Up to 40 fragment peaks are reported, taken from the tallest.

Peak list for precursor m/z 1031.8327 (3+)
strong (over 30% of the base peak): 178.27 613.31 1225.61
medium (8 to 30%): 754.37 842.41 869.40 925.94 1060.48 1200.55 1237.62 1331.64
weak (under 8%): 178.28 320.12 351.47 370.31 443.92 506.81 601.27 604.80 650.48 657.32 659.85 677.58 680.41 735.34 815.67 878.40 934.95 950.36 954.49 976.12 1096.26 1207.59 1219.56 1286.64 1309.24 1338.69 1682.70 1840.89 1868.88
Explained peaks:
m/z 601.27: b5
m/z 613.31: y12++
m/z 657.32: b12-H2O++
m/z 754.37: y7
m/z 842.41: b7
m/z 869.40: b16-H2O++
m/z 878.40: b16++
m/z 925.94: b17-H2O++
m/z 934.95: b17++
m/z 954.49: y9
m/z 1060.48: b9
m/z 1200.55: b11-H2O
m/z 1207.59: y12-H2O
m/z 1225.61: y12
m/z 1331.64: b12
m/z 1338.69: y13
m/z 1840.89: a17
m/z 1868.88: b17
Potential peptides:
- RNDTNLQSMGTISSYSIPSSTVSSNYGVK | high, 90%
Chemical formula: C129H209N37O49S
Theoretical neutral mass: 3092.4721 Da
Mass error: +1.4 ppm
Explained intensity: 59%
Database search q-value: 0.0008
Observed mass: 3092.476 Da
Stretches of unproven order: R1-N5, L6-Q7, S8-M9, G10-I12, S13-S16, P18-S20, T21-V22, S23-K29

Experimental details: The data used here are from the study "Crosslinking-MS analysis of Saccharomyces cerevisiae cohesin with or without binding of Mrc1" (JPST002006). The sample was prepared from Saccharomyces cerevisiae. Sample details: material: purified proteins (cohesin, Tof1-Csm3, Chl1); treatment: with Mrc1; extract: size exclusion chromatography crosslink enrichment; fraction: SEC fraction 7. Digestion enzyme: trypsin. Tandem mass spectra were obtained on Orbitrap Fusion Lumos.